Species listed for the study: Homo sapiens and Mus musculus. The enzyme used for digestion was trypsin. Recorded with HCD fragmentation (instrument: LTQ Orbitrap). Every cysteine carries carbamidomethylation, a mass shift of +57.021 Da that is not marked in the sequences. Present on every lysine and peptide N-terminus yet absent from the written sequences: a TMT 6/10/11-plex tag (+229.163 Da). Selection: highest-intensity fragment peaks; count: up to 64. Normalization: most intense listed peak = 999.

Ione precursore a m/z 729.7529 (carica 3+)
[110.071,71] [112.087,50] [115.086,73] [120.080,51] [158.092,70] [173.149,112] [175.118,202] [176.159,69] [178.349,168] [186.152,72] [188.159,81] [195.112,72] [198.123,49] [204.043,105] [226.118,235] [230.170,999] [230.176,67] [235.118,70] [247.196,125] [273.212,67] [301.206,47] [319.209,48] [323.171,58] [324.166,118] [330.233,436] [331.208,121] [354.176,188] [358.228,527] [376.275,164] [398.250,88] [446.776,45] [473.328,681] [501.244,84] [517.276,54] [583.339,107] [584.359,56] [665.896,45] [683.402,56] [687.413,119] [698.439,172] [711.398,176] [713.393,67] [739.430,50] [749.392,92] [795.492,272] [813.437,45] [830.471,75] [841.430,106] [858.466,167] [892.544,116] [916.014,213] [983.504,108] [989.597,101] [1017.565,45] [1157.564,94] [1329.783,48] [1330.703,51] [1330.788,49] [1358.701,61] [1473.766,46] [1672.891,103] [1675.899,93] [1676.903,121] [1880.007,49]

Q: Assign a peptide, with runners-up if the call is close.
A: QPQQFPSRPPPPQPK (very high, 99%)

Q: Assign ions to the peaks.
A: 230.17 [intact tag], 473.33 [y2], 358.23 [b1], 330.23 [a1], 795.49 [y5], 354.18 [int PQQ], 711.40 [b4], 698.44 [y4], 858.47 [b5], 376.28 [y1], 892.54 [y6], 583.34 [b3], 989.60 [y7], 398.25 [y5²⁺], 501.24 [int PQQF], 830.47 [a5], 323.17 [int PPQ], 683.40 [a4], 584.36 [y3-NH3], 517.28 [int PPPPQ], 120.08 [immonium F], 112.09 [immonium R-NH3], 1330.79 [y10 M+1], 1329.78 [y10], 446.78 [y6²⁺]

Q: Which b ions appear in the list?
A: b1, b3, b4 and b5.

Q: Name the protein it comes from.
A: Disintegrin and metalloproteinase domain-containing protein 9 (ADAM9, Q13443, Homo sapiens), residues 782 to 796.

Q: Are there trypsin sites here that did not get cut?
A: None.

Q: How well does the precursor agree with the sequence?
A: Calculated m/z 729.7528 implies an error of +0.1 ppm.